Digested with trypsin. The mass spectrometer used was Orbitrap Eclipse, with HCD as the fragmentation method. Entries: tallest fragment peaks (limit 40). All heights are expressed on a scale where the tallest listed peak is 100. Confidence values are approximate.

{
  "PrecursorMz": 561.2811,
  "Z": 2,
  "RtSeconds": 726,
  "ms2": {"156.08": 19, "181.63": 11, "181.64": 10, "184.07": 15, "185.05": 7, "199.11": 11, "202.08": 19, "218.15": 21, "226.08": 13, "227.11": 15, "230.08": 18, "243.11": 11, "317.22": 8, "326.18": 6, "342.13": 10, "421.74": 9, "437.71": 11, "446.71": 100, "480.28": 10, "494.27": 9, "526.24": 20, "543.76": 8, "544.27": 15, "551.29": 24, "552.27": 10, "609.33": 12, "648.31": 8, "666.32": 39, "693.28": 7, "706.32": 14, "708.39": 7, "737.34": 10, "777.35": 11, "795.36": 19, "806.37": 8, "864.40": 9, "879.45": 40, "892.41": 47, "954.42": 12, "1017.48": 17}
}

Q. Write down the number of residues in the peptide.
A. Length: 10 residues.

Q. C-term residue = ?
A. The residue is lysine (K).

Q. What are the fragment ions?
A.
218.15,y2
226.08,b2-NH3
243.11,b2
317.22,y3
480.28,y4
552.27,precursor-H2O++
609.33,y5
708.39,y6
879.45,y8

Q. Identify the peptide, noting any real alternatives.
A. NQGNVEYVAK
ID confidence: 99%
Could also be: none found

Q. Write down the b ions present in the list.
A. b2.

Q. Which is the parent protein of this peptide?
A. Aspartate aminotransferase, cytoplasmic (AAT2, P23542), residues 394 to 403.

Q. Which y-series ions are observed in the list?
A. y2, y3, y4, y5, y6 and y8.